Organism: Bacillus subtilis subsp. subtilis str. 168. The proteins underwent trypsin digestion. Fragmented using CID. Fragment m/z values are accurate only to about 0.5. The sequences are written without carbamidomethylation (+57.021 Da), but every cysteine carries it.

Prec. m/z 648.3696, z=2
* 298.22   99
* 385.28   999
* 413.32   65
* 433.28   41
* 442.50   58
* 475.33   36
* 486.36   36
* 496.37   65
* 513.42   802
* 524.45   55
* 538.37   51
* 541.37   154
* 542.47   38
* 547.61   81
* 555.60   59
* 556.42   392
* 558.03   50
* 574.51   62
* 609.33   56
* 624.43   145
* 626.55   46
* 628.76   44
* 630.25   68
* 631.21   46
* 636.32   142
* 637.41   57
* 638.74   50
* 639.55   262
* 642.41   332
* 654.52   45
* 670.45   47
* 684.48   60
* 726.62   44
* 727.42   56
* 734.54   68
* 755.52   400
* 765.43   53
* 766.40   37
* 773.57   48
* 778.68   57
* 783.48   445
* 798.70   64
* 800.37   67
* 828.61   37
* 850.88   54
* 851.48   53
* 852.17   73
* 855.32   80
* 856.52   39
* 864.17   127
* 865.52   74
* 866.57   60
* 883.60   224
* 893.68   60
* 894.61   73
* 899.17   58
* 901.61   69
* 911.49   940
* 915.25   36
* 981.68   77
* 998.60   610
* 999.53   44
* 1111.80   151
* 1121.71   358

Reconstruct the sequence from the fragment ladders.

At charge 2+, a precursor m/z of 648.3696 gives a neutral mass of 1294.725 Da.

y series, read from the C-terminus, starting from water plus a proton (19.018):
y ion 385.28: +366.26 = unidentified residues
y ion 513.42: +128.14 = K/Q
y ion 642.41: +128.99 = E
y ion 755.52: +113.11 = L/I
y ion 883.60: +128.08 = K/Q
y ion 998.60: +115.00 = D
y ion 1111.80: +113.20 = L/I
Delta (MH+ - last y): 183.93 = possibly A + L/I, or P + S

The b ladder begins at 1.007 (a proton) and is read from the N-terminus:
b ion 298.22: +297.21 = possibly C(+57.02) + H
b ion 413.32: +115.10 = D
b ion 541.37: +128.05 = K/Q
b ion 654.52: +113.15 = L/I
b ion 783.48: +128.96 = E
b ion 911.49: +128.01 = K/Q
b ion 1121.71: +210.22 = possibly L/I + P
Spacing between the final b ion and MH+ minus water: 156.01 = R

That gives {183.93}LD(K/Q)LE(K/Q){210.22}R; these steps do not settle the rest. L stands for leucine or isoleucine, which have the same mass.

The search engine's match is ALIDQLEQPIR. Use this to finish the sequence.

183.93 Da is AL, whose residues add up to 184.121.
210.22 Da is PI, whose residues add up to 210.137.
The peptide's calculated mass is 1294.725 Da.

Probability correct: 99%
Fragment matches: {"298.22": "b3", "385.28": "y3", "413.32": "b4", "496.37": "y4-17", "513.42": "y4", "541.37": "b5", "542.47": "b5 13C", "547.61": "y9-18^2+", "556.42": "y9^2+", "624.43": "y5-18", "636.32": "b6-18", "639.55": "p-18^2+", "642.41": "y5", "654.52": "b6", "755.52": "y6", "765.43": "b7-18", "783.48": "b7", "865.52": "y7-18", "883.60": "y7", "894.61": "b8-17", "911.49": "b8", "998.60": "y8", "999.53": "y8 13C", "1111.80": "y9", "1121.71": "b10"}